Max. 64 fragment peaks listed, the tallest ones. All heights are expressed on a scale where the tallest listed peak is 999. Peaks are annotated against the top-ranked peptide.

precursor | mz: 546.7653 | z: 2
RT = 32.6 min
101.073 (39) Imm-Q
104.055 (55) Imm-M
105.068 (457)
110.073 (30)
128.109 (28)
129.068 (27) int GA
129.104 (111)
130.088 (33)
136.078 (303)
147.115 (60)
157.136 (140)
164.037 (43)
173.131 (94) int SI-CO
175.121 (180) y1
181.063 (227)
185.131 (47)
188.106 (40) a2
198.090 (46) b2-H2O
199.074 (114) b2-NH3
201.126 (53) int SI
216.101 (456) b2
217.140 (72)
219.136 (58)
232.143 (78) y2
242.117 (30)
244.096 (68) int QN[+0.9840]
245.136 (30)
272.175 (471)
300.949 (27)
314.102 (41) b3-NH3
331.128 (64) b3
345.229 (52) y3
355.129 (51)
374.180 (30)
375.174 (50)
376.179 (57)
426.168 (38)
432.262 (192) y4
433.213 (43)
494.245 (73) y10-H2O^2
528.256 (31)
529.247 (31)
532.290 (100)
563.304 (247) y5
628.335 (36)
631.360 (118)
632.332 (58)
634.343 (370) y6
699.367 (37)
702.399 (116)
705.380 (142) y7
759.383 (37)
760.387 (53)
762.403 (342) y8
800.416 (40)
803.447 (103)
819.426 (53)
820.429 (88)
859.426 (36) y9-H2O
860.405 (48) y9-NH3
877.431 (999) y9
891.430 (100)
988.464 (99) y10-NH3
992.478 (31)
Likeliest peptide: SQN[+0.9840]GAAMSIGR
Certainty: 99%
Modified residues: deamidation on N3
Formula: C42H73N15O17S
Mass error: +12.0 ppm
Explained intensity: 53%
Bond coverage: 9 of 10
Observed mass: 1091.516 Da

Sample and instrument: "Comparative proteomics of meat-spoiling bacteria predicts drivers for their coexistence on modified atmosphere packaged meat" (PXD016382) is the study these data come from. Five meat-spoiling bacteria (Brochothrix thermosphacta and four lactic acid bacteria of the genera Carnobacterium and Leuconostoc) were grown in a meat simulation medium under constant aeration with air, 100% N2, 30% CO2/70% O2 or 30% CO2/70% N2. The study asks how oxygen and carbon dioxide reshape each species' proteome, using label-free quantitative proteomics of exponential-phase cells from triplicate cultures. Conditions of this sample: material: bacterial cells; medium: meat simulation medium; time: exponential growth phase. Protease used: trypsin. Instrument: Q Exactive HF-X, HCD.